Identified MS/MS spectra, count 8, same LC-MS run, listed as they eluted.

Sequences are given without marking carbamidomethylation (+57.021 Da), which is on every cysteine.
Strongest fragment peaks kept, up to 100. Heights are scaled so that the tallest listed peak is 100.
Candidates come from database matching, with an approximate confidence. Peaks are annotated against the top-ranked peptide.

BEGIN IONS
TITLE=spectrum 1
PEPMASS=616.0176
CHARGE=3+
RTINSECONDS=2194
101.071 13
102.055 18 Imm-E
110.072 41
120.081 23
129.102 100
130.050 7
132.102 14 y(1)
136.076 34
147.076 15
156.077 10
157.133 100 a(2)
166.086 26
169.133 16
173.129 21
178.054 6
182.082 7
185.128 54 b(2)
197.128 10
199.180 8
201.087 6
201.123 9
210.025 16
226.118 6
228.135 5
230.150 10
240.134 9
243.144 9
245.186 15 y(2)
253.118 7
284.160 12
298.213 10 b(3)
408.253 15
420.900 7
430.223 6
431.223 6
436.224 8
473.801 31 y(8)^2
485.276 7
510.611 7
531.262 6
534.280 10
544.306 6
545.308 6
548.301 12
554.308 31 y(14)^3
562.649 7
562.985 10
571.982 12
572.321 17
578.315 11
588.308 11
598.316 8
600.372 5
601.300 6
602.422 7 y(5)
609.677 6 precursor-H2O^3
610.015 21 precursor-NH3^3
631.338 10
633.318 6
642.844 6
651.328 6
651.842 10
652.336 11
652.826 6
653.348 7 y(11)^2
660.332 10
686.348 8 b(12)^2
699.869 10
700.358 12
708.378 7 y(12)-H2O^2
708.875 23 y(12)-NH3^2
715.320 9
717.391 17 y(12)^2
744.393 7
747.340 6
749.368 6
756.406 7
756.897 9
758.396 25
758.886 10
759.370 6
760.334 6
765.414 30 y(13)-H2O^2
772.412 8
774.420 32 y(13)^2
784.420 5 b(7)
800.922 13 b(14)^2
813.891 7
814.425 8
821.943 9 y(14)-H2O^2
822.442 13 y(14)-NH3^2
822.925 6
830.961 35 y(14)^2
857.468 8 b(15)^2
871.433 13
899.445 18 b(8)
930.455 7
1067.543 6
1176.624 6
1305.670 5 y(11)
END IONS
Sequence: AILNKEDDSKEKTKIL with an M+1 precursor
Reliability: 99%
Molecular formula: C80H141N21O28
Matched intensity: 39%
Backbone bonds with an ion: 10 of 15

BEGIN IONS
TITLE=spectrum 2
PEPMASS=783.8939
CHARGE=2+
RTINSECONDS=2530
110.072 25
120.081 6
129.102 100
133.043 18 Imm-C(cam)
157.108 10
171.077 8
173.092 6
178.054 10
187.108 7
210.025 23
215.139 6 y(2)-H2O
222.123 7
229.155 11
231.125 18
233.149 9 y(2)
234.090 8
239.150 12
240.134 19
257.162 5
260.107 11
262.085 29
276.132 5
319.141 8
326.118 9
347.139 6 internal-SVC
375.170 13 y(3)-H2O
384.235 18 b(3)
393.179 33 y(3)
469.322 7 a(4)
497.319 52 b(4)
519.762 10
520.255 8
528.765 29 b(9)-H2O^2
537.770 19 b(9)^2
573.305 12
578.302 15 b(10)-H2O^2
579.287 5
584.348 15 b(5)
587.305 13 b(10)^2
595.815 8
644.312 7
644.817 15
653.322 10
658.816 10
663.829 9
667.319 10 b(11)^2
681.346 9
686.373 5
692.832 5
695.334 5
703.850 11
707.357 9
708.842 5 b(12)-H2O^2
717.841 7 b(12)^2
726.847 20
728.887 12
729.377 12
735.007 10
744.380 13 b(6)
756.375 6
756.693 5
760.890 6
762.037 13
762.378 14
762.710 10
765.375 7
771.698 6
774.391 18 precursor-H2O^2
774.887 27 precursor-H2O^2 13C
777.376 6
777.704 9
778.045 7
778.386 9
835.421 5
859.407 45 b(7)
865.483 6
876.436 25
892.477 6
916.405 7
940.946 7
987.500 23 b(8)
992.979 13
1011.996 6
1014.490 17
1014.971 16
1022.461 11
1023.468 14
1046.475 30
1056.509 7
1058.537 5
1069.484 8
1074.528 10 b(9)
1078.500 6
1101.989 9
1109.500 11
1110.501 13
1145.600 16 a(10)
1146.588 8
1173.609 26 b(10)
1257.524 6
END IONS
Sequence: RQVISCDKSVCTL with an M+1 precursor
Reliability: 99%
Molecular formula: C63H112N20O22S2
Matched intensity: 34%
Backbone bonds with an ion: 10 of 12

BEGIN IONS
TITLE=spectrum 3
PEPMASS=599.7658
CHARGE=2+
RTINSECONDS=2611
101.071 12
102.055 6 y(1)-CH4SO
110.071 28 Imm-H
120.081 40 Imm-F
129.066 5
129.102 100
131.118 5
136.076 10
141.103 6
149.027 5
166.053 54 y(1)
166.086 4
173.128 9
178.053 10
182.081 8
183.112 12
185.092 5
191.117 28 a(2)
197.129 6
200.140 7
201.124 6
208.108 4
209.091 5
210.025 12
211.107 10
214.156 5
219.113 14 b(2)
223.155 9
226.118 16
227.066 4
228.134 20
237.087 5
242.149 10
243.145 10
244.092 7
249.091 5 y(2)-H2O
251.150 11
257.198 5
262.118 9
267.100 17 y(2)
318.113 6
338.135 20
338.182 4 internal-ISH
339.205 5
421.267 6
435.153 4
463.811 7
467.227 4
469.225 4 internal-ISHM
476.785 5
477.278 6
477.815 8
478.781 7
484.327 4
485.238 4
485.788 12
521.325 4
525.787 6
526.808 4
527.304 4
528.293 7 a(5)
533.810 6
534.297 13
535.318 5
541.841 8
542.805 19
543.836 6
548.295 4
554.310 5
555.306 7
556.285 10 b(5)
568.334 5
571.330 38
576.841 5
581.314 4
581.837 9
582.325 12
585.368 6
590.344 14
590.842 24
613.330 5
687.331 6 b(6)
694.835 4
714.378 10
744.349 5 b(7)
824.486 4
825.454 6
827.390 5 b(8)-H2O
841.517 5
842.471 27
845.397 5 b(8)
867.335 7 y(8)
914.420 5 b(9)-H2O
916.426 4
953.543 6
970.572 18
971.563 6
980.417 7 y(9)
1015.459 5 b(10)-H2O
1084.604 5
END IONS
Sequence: AFISHMGTSTM(ox)
Reliability: 99%
Molecular formula: C50H79N13O17S2
Matched intensity: 26%
Backbone bonds with an ion: 8 of 10
Specificity: one end was not made by the enzyme

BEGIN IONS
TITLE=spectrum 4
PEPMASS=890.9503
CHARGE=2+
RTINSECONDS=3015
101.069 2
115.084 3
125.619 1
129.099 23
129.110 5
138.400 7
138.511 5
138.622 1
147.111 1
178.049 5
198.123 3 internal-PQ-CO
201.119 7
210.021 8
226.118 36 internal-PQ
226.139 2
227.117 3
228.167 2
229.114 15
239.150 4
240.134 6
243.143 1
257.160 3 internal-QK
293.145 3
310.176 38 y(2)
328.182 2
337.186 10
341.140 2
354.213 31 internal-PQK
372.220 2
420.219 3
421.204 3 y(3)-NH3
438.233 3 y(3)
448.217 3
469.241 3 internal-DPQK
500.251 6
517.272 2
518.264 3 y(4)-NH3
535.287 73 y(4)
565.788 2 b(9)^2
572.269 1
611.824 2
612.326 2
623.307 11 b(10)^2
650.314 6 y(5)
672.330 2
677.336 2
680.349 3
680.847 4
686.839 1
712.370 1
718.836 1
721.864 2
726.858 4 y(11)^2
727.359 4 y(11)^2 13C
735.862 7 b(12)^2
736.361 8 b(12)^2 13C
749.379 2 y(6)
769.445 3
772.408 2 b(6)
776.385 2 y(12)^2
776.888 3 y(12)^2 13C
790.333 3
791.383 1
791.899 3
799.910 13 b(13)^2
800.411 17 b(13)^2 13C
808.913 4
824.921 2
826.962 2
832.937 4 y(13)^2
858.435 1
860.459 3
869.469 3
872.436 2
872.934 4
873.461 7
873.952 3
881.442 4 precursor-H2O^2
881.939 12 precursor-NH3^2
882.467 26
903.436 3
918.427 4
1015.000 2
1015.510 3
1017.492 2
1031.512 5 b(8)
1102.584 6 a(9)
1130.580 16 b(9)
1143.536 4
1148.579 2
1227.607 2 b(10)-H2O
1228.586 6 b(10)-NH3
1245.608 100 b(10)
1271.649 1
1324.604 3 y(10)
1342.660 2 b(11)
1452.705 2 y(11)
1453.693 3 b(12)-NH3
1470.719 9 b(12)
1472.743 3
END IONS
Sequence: DLVKCRMQVDPQKY with an M+1 precursor
Reliability: 99%
Molecular formula: C76H126N22O23S2
Matched intensity: 65%
Backbone bonds with an ion: 11 of 13

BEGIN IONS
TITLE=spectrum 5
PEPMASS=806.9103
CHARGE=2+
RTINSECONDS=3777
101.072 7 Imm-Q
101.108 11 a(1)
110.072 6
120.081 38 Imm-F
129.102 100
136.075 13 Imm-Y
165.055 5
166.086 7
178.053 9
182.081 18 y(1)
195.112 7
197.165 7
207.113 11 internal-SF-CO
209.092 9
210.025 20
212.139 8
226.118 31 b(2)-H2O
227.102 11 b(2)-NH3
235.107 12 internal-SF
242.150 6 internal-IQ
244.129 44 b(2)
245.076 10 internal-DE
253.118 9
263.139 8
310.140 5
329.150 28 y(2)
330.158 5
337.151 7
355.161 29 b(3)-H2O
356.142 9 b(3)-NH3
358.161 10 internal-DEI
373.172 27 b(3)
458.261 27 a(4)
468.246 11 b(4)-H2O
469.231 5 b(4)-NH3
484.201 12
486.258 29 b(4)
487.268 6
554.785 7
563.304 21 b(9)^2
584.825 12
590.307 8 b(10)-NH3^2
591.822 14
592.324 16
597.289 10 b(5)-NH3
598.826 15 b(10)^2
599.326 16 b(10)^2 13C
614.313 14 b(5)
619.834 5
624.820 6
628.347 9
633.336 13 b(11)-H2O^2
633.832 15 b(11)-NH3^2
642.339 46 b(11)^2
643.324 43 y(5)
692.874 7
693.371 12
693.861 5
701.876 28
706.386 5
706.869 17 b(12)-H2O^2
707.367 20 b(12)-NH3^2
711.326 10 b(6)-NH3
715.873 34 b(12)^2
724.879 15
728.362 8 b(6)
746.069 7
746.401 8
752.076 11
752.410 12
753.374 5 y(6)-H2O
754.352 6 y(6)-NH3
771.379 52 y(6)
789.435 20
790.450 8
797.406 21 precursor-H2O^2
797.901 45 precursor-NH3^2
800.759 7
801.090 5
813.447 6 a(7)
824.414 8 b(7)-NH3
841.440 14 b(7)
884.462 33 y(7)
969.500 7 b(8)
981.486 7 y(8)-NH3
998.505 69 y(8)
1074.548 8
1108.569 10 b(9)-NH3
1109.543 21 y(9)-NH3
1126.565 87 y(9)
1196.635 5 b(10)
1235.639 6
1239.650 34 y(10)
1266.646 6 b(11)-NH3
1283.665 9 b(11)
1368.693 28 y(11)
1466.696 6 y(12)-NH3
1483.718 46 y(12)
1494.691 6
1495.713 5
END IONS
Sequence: KDEIQNIQRASFY with an M+1 precursor
Reliability: 99%
Molecular formula: C71H110N20O23
Matched intensity: 72%
Backbone bonds with an ion: 12 of 12

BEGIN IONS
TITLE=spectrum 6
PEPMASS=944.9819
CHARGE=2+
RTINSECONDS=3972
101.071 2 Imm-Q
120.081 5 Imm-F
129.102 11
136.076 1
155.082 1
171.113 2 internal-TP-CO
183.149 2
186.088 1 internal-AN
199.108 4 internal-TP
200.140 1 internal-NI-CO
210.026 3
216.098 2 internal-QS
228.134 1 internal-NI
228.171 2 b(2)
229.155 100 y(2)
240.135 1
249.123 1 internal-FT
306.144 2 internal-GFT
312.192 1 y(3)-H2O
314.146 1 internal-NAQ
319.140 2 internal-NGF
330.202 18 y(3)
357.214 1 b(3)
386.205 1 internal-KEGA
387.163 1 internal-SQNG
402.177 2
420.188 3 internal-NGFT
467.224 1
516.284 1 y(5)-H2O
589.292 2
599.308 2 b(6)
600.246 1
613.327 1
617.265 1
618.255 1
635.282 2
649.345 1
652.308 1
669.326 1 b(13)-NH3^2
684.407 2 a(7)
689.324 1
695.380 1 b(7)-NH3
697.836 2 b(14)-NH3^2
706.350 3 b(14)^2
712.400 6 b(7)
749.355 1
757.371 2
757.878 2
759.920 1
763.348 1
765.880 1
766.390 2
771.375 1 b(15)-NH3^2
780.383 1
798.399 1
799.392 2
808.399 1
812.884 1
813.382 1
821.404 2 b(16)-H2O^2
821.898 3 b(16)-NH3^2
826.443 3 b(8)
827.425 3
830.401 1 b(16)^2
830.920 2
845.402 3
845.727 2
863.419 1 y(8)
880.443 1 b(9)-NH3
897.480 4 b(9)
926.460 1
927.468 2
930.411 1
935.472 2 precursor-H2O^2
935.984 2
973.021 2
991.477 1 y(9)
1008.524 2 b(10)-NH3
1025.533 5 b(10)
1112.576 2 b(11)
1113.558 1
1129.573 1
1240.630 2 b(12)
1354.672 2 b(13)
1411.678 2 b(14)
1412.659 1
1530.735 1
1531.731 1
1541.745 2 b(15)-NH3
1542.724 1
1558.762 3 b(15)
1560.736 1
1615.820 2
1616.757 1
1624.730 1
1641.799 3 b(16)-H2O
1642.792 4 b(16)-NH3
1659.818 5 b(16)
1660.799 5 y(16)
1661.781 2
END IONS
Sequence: VKEGANINAQSQNGFTPL with an M+1 precursor
Reliability: 99%
Molecular formula: C81H130N24O28
Matched intensity: 73%
Backbone bonds with an ion: 13 of 17

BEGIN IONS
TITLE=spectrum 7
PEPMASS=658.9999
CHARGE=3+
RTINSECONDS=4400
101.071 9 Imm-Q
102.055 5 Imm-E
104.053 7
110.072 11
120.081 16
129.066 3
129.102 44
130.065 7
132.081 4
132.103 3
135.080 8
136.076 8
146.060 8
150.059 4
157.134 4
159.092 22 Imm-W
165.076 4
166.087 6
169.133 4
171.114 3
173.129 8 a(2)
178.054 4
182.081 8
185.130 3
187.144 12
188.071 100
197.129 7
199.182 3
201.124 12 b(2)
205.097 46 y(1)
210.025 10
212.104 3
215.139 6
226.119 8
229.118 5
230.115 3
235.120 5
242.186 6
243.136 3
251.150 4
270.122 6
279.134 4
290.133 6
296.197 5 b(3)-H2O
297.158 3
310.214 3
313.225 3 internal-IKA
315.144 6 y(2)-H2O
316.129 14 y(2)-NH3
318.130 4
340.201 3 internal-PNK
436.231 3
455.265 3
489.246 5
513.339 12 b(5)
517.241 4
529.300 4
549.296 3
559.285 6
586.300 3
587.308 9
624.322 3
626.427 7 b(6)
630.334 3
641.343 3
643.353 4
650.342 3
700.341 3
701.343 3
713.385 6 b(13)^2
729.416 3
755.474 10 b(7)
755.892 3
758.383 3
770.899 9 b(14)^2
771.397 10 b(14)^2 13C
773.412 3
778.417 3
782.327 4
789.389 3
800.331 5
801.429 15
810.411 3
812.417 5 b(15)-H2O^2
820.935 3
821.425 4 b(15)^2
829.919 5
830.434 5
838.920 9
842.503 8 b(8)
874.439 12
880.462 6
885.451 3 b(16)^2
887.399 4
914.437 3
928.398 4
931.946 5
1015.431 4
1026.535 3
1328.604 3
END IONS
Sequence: ISIKAIESPNKEDDTQW with an M+1 precursor
Reliability: 99%
Molecular formula: C86H136N22O31
Matched intensity: 28%
Backbone bonds with an ion: 9 of 16

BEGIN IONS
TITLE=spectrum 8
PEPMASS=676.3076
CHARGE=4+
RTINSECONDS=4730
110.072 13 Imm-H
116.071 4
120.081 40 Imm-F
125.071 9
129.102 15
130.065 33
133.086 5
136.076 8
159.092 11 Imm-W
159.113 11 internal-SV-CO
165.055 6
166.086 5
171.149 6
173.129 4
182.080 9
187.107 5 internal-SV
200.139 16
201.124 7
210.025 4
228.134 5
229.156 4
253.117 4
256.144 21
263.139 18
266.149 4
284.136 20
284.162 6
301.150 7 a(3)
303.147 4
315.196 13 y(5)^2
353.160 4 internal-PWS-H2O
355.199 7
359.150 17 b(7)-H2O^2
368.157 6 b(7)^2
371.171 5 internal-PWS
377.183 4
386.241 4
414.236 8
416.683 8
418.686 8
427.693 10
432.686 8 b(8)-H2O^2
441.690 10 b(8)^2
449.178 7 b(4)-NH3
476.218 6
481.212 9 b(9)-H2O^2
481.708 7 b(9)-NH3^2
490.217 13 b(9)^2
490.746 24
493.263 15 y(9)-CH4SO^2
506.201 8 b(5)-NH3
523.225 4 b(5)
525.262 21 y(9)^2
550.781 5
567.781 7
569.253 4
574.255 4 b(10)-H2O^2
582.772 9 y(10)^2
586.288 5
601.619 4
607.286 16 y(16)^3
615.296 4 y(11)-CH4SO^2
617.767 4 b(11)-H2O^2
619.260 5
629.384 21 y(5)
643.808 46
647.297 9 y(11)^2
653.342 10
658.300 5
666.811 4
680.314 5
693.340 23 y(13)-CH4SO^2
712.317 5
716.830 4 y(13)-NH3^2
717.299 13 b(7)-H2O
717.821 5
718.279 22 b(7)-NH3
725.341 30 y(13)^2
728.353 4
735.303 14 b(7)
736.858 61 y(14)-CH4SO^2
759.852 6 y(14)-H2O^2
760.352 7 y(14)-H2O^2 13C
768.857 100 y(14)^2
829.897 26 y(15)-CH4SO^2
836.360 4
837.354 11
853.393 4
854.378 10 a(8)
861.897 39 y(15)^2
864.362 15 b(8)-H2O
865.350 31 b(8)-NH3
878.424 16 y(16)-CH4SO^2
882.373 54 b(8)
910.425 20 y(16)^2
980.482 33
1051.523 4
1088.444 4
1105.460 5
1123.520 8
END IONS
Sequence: QAEHGPDFPWSVGEDM(ox)SADGRRQL with an M+1 precursor
Reliability: 90%
Molecular formula: C114H169N35O40S
Matched intensity: 62%
Backbone bonds with an ion: 10 of 23

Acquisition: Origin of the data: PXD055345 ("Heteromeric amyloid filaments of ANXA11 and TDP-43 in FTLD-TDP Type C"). Source organism: Homo sapiens. Recorded for this sample: material: prefrontal cortex, sarkosyl-insoluble filament extract; clinical group: FTLD-TDP type C; extract: sarkosyl-insoluble, chymotrypsin digest; fraction: 3. The proteins had been digested by chymotrypsin. Instrument and fragmentation method: Q Exactive Plus, HCD.